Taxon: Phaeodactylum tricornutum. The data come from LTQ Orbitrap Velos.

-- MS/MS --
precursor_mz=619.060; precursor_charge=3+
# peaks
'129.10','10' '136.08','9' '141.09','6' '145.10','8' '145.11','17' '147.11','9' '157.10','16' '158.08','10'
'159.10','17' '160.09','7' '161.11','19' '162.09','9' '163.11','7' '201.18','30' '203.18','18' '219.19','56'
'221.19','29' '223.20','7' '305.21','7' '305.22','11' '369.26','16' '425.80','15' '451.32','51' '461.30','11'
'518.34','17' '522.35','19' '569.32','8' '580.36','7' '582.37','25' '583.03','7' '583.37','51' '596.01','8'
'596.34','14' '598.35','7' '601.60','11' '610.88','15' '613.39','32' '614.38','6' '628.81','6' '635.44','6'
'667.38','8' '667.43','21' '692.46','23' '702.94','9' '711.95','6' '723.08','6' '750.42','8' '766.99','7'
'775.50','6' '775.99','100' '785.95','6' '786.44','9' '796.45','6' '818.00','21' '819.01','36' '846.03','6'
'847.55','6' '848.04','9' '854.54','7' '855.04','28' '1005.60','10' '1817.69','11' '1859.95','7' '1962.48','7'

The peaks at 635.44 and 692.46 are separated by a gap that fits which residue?
Peak-to-peak difference 57.02; matches glycine (G), residue mass 57.02.

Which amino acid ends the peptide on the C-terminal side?
Residue: lysine (K).

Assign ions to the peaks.
305.22 → cleaved tag
369.26 → b1++
425.80 → b2++
451.32 → y1
518.34 → b4++
522.35 → y2
582.37 → b5++
610.88 → b6++
613.39 → precursor-NH3+++
635.44 → y3
667.43 → b7++
692.46 → y4
702.94 → b8++
1005.60 → y7

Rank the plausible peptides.
1. (itraq8)-K(itraq8)LGQQGLAK(itraq8) (prob. 0.99)